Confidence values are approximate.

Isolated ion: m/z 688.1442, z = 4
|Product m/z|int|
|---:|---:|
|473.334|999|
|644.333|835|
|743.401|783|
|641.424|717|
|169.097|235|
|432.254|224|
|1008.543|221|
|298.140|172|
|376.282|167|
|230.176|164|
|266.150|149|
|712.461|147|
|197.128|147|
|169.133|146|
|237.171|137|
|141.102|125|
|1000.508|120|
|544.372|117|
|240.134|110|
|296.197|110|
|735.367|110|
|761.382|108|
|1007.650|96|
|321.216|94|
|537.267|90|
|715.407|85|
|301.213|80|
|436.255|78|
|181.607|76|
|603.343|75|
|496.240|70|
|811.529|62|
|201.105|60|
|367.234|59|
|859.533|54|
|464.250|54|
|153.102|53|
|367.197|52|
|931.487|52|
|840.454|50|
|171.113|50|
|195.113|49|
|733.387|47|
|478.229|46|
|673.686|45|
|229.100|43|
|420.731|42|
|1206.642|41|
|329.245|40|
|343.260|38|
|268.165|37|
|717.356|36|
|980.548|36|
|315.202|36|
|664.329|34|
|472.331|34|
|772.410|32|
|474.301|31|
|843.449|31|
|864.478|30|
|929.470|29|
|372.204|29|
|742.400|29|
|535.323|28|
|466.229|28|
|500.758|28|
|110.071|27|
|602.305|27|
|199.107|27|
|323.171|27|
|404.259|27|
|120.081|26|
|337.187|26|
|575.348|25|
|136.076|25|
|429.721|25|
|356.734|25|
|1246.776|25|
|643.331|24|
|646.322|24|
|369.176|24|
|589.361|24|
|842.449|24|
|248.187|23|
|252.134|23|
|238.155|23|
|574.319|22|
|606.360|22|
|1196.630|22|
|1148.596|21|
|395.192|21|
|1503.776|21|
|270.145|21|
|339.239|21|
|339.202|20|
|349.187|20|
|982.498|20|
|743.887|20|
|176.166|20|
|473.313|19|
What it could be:
  (tmt)-AMPDVPPAPTPAEPAAPVVAPAPK(tmt) (confidence 99%)
Mods: a TMT 6/10/11-plex tag on the N-terminus and a TMT 6/10/11-plex tag on K24
Chemical formula: C121[13C]8H207N27[15N]2O34S
Calculated mass: 2748.5290 Da
Mass error: +6.8 ppm
Explained intensity: 74%
Bond coverage: 15 of 23
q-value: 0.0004
Protein match: Ribonuclease E (rne, P21513)
Position in protein: 533-556
Neutral mass: 2748.548 Da
Peak assignments: 473.334 is y2, 644.333 is b4, 743.401 is b5, 641.424 is y4, 169.097 is internal PA, 432.254 is b2, 1008.543 is b8, 298.140 is internal PAE, 376.282 is y1, 266.150 is internal PPA, 712.461 is y5, 197.128 is internal VP, 169.133 is internal VP-CO, 237.171 is y2(2+), 141.102 is internal PA-CO, 544.372 is y3, 240.134 is internal PAA, 296.197 is internal PVV, 1007.650 is y8, 321.216 is y4(2+), 715.407 is a5, 301.213 is b1, 811.529 is y6, 201.105 is internal MP-CO, 367.234 is internal APVV, 367.197 is internal PAPT, 840.454 is b6, 171.113 is internal VA, 195.113 is internal PP, 229.100 is internal MP, 1206.642 is b10, 268.165 is internal APV, 980.548 is a8, 199.107 is internal PT, 404.259 is a2, 337.187 is internal PAAP, 356.734 is y5(2+), 1246.776 is y11, 252.134 is internal APT-H2O, 1503.776 is b13, 270.145 is internal APT, 339.202 is internal AAPV

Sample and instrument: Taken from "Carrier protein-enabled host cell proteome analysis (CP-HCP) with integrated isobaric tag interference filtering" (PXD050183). Sample: Escherichia coli. Experimental condition: strain: DH5-alpha; material: cell lysate digest; medium: LB broth. enzyme=trypsin. How were the spectra acquired? On Orbitrap Fusion, using HCD.